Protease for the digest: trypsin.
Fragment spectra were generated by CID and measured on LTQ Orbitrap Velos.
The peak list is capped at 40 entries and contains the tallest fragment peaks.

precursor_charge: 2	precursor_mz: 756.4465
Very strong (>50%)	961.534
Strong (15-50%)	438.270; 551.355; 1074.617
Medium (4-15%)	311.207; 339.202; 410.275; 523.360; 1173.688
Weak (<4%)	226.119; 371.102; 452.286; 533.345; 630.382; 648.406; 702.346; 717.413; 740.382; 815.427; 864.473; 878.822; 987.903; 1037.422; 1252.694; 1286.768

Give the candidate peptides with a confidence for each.
PGALVIPFSGALELK
Confidence in the match: confident

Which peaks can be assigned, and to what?
- 630.382: y6+
- 717.413: y7+
- 961.534: y9+
- 1074.617: y10+
- 1173.688: y11+
- 1286.768: y12+
- 226.119: b3+
- 339.202: b4+
- 438.270: b5+
- 551.355: b6+
- 648.406: b7+
- 1252.694: b13+
- 533.345: b6-H2O+
- 311.207: a4+
- 410.275: a5+
- 523.360: a6+

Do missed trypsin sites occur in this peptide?
None.

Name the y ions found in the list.
y6, y7, y9, y10, y11 and y12.